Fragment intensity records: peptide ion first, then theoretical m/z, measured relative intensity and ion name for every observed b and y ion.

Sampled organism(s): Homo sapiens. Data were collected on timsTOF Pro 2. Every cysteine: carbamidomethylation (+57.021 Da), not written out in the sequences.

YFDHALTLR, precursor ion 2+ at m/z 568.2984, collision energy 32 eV
288.203 / 32 <y2>,
311.139 / 20 <b2>,
389.251 / 16 <y3>,
426.166 / 37 <b3>,
502.335 / 87 <y4>,
563.225 / 34 <b4>,
573.372 / 84 <y5>,
634.262 / 37 <b5>,
710.431 / 100 <y6>,
747.346 / 20 <b6>,
825.458 / 24 <y7>,
848.394 / 7 <b7>,
961.478 / 20 <b8>,
972.526 / 16 <y8>

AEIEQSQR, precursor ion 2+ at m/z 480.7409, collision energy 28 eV
303.178 / 13 <y2>,
314.171 / 6 <b3>,
390.210 / 39 <y3>,
443.214 / 20 <b4>,
518.268 / 43 <y4>,
647.311 / 100 <y5>,
658.304 / 17 <b6>,
760.395 / 58 <y6>,
786.363 / 17 <b7>,
889.437 / 26 <y7>

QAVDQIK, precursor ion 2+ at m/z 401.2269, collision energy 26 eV
260.197 / 59 <y2>,
299.171 / 10 <b3>,
388.255 / 36 <y3>,
414.198 / 54 <b4>,
503.282 / 100 <y4>,
602.351 / 82 <y5>,
655.341 / 23 <b6>,
673.388 / 35 <y6>

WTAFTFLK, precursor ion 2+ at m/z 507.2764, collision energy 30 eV
260.197 / 31 <y2>,
288.134 / 26 <b2>,
407.265 / 32 <y3>,
506.240 / 16 <b4>,
508.313 / 32 <y4>,
655.381 / 100 <y5>,
726.419 / 35 <y6>,
827.466 / 38 <y7>,
867.440 / 13 <b7>

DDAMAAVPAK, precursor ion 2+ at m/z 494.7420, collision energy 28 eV
218.150 / 72 <y2>,
231.061 / 35 <b2>,
302.098 / 100 <b3>,
315.203 / 93 <y3>,
414.271 / 28 <y4>,
433.139 / 24 <b4>,
485.308 / 69 <y5>,
504.176 / 33 <b5>,
556.345 / 93 <y6>,
575.213 / 16 <b6>,
687.386 / 55 <y7>,
758.423 / 33 <y8>

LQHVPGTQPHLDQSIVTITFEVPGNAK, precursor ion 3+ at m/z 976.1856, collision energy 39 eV
332.193 / 49 <y3>,
379.209 / 90 <b3>,
389.214 / 34 <y4>,
478.277 / 100 <b4>,
486.267 / 64 <y5>,
548.288 / 49 <b10^2>,
585.336 / 48 <y6>,
662.344 / 81 <b12^2>,
714.378 / 24 <y7>,
769.889 / 27 <b14^2>,
826.431 / 62 <b15^2>,
861.446 / 29 <y8>,
861.458 / 13 <b8>,
875.965 / 69 <b16^2>,
962.494 / 47 <y9>,
983.031 / 28 <b18^2>,
1033.549 / 59 <y19^2>,
1033.555 / 48 <b19^2>,
1176.613 / 14 <y22^2>,
1176.626 / 24 <y11>,
1221.145 / 43 <b22^2>,
1225.140 / 26 <y23^2>,
1274.674 / 14 <y24^2>

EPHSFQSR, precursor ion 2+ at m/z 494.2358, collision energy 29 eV
262.151 / 3 <y2>,
364.162 / 13 <b3>,
390.210 / 10 <y3>,
451.194 / 9 <b4>,
537.278 / 27 <y4>,
624.310 / 100 <y5>,
761.369 / 45 <y6>,
813.353 / 2 <b7>,
858.422 / 2 <y7>

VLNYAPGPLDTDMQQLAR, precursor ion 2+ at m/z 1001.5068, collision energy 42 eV
213.160 / 13 <b2>,
327.203 / 35 <b3>,
359.240 / 12 <y3>,
487.299 / 11 <y4>,
490.266 / 26 <b4>,
561.303 / 100 <b5>,
615.357 / 10 <y5>,
658.356 / 2 <b6>,
715.377 / 13 <b7>,
746.398 / 11 <y6>,
812.430 / 9 <b8>,
861.425 / 11 <y7>,
962.472 / 2 <y8>,
1077.499 / 15 <y9>,
1190.583 / 7 <y10>,
1287.636 / 7 <y11>,
1344.658 / 10 <y12>,
1441.710 / 12 <y13>